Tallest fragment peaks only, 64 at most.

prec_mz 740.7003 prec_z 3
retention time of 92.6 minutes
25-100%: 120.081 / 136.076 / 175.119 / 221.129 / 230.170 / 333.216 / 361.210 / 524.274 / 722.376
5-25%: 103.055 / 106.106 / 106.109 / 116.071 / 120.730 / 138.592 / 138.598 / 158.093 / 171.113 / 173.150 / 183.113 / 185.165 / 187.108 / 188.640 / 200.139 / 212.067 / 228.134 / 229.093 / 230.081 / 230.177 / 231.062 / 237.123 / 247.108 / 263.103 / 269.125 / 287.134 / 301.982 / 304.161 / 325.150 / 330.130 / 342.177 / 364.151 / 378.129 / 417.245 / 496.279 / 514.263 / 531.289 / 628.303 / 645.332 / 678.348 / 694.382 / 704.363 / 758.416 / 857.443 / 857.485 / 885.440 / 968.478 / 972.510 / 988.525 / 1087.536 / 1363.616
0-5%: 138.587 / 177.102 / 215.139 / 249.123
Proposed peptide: (+229.16)-MYPTYTFDDVLNNIER
How sure: 0.99
Mods: a TMT 6/10/11-plex tag on the N-terminus
Precursor mass error: +0.9 ppm
Matched intensity: 84%
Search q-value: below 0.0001
Neutral mass: 2219.079 Da
Labelled peaks:
- y1, 175.119
- y2, 304.161
- y3, 417.245
- y4, 531.289
- y5, 645.332
- y6, 758.416
- y7, 857.485
- y8, 972.510
- y9, 1087.536
- b1, 361.210
- b2, 524.274
- b4, 722.376
- b5, 885.440
- b9, 1363.616
- y1-NH3, 158.093
- y2-NH3, 287.134
- y4-NH3, 514.263
- y5-NH3, 628.303
- b4-H2O, 704.363
- b6-H2O, 968.478
- a1, 333.216
- a2, 496.279
- a4, 694.382
- a5, 857.443
- int(LN-CO), 200.139
- int(TF-CO), 221.129
- int(LN), 228.134
- int(NN), 229.093
- int(DD), 231.062
- int(TF), 249.123
- int(FD), 263.103
- int(DDV), 330.130
- int(LNN), 342.177
- int(TFD), 364.151
- int(FDD), 378.129
- immonium F, 120.081
- immonium Y, 136.076
- whole tag, 230.170

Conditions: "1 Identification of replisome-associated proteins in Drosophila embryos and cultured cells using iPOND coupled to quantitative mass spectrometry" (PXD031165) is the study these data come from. The sample originates from Drosophila melanogaster. EdU pulse (about 10 min) or thymidine chase (30 min), formaldehyde fixation, click biotinylation, streptavidin capture; trypsin digestion, TMT10plex labelling, MudPIT LC-MS/MS on Exploris 480 (embryos) or Q Exactive HF (S2 cells), Proteome Discoverer search results. Recorded for this sample: material: whole embryos; time: 3-5 h after egg laying (post-MZT); extract: iPOND streptavidin pull-down of EdU-labelled nascent chromatin; multiplexed conditions: EdU pulse and thymidine chase replicates. For digestion, trypsin was used. Method used for fragmentation: HCD.